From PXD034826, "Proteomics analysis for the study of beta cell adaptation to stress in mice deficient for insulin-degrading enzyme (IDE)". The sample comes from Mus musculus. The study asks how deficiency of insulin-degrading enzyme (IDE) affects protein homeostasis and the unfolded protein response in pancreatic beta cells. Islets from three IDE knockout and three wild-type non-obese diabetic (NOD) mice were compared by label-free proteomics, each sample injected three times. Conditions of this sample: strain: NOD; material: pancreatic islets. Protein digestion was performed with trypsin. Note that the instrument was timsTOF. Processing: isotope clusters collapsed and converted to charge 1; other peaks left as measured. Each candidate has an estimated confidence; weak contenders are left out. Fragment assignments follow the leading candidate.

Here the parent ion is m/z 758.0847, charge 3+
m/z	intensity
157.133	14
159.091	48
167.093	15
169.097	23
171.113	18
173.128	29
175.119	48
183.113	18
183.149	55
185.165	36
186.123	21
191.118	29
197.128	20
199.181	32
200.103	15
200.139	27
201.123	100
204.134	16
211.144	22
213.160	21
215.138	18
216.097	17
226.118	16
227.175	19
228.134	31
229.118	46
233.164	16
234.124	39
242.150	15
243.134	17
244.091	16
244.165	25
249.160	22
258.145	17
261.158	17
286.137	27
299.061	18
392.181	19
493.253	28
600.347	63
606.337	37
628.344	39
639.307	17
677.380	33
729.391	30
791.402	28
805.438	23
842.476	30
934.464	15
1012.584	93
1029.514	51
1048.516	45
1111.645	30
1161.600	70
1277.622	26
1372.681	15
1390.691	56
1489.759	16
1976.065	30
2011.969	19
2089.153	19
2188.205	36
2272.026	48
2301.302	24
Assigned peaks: [(175.12, "y1 +R"), (600.35, "y5"), (729.39, "y6 +E"), (842.48, "y7 +L"), (1012.58, "y9 +GL"), (1111.65, "y10 +V"), (493.25, "b5"), (606.34, "b6 +L"), (677.38, "b7 +A"), (805.44, "b8 +Q"), (934.46, "b9 +E"), (1048.52, "b10 +N"), (1161.60, "b11 +L"), (167.09, "a1"), (200.10, "int AAG"), (228.13, "int AGV")]
Suggested sequence: (+57.02)-HAAGVLAQENLVGLLEPINTR (speculative, 30%) or H(+57.02)AAGVLAQENLVGLLEPINTR (speculative, 30%) or none of these (tentative, 40%)
The site of the modification is ambiguous.
Measured neutral mass: 2271.232 Da